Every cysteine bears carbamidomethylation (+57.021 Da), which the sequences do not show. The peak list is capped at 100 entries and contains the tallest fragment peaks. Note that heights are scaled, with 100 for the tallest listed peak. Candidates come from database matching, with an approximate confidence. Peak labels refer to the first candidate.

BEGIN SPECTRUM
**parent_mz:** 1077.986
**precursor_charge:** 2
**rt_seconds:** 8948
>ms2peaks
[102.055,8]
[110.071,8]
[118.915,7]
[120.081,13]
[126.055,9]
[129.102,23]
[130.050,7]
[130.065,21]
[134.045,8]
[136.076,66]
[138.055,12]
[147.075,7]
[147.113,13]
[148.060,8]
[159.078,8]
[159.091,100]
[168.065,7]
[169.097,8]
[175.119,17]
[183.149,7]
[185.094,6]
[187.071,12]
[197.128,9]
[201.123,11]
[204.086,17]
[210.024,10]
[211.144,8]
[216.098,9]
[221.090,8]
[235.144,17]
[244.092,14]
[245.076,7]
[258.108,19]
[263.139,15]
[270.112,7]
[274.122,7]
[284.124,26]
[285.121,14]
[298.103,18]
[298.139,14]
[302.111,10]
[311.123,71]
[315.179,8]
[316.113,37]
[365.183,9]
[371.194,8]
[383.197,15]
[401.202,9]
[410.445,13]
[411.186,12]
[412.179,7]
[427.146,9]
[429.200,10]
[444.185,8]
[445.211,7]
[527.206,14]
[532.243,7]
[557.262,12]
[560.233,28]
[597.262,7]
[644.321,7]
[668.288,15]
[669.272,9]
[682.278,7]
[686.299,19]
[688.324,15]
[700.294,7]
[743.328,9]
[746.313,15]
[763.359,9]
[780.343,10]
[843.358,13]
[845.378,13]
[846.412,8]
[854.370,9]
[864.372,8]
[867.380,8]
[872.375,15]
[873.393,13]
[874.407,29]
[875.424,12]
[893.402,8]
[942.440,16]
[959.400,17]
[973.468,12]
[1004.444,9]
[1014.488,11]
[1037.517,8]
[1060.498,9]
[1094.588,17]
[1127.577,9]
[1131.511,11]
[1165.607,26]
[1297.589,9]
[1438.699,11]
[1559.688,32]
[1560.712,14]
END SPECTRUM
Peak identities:
m/z 159.091: immonium W
m/z 311.123: y2+
m/z 136.076: immonium Y
m/z 316.113: b3+
m/z 1559.688: b13+
m/z 560.233: internal PAEFD
m/z 686.299: b6+
m/z 298.103: b3-H2O+
m/z 668.288: b6-H2O+
m/z 872.375: b7+
m/z 746.313: internal PAEFDW
m/z 298.139: internal PAE
m/z 120.081: immonium F
m/z 873.393: b14++
m/z 187.071: b2+
m/z 557.262: b5+
m/z 411.186: b4-H2O+
m/z 429.200: b4+
m/z 780.343: b13++
m/z 401.202: a4+
m/z 1004.444: b16++
m/z 669.272: b6-NH3+
m/z 1297.589: b11+
m/z 854.370: b7-H2O+
m/z 159.078: a2+
m/z 444.185: internal QEW
m/z 371.194: internal EIQ
m/z 102.055: a1+
m/z 148.060: y1+
m/z 130.050: y1-H2O+
Peptide candidates:
  EGEIQEWKPAEFDWVYE, 99%
Elemental formula: C101H135N21O32
Share of listed intensity explained: 44%
Bond coverage: 11 of 16
Protein match: Nucleoside diphosphate kinase (DPMN_116739, A0A9D4KPC5)
Residues: 138-154
Observed mass: 2153.957 Da
Order taken from the database: E1-G2, K8-E11, F12-D13

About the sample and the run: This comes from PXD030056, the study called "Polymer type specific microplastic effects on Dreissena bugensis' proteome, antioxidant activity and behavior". In terms of species, the sample is from Dreissena rostriformis bugensis. Sample details: material: digestive gland. Enzymatic digestion was performed using trypsin. Instrument = Q Exactive HF-X.